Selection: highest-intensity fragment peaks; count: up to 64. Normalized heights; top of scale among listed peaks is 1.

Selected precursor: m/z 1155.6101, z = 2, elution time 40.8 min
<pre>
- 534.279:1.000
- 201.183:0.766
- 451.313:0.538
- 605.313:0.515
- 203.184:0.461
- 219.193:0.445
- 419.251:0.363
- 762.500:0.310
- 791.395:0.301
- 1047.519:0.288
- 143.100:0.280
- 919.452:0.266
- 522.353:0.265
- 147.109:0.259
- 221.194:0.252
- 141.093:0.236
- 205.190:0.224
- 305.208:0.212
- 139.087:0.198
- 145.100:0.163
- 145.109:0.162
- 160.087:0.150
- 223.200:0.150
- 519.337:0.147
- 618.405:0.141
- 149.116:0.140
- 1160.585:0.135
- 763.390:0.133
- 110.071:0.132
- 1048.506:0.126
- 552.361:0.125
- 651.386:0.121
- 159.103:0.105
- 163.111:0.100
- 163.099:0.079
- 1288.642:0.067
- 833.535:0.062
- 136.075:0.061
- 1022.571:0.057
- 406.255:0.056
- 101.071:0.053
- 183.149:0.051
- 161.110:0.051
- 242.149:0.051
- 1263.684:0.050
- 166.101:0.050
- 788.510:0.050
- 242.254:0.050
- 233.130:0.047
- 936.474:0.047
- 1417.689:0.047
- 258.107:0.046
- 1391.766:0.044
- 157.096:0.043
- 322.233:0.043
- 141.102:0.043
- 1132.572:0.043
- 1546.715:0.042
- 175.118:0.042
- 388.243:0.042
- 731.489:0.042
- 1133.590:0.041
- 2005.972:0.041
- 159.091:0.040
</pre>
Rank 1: (itraq8)-NDAWQQLQEELEAK(itraq8)
Probability: 99%
Also possible: nothing close
Modifications: an iTRAQ 8-plex tag on the N-terminus and an iTRAQ 8-plex tag on K14 | Theoretical neutral mass: 2309.2113 Da | Precursor mass error: -2.4 ppm | Matched intensity: 42% | Cleavages seen: 13 of 13 | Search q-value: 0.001 | Protein match: Probable small ribosomal subunit protein cS23 (ycf65, B0JFF4) | Location: 44-57 | Taxon: Microcystis aeruginosa
Annotation:
- y1, 451.313
- y2, 522.353
- y3, 651.386
- y6, 1022.571
- y8, 1263.684
- y9, 1391.766
- b1, 419.251
- b2, 534.279
- b3, 605.313
- b4, 791.395
- b5, 919.452
- b6, 1047.519
- b7, 1160.585
- b8, 1288.642
- b9, 1417.689
- b10, 1546.715
- y7-NH3, 1133.590
- immonium Q, 101.071
- immonium W, 159.091
- intact tag, 305.208

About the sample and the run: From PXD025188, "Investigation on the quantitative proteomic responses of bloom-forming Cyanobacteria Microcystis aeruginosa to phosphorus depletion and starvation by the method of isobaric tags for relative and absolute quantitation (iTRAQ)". The sample originates from Microcystis aeruginosa. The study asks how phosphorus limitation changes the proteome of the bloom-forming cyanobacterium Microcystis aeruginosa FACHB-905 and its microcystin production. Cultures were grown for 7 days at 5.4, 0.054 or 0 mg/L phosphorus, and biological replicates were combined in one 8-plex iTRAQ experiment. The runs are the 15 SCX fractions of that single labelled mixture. The sample: strain: FACHB-905; material: cells; medium: BG-11 with varied phosphorus; time: 7 days; mixed conditions: phosphorus 5.4 mg/L (2 replicates), 0.054 mg/L (3 replicates), 0 mg/L (3 replicates); fraction: SCX fraction 7. Proteins were proteolysed with trypsin. Acquired on Q Exactive HF with HCD.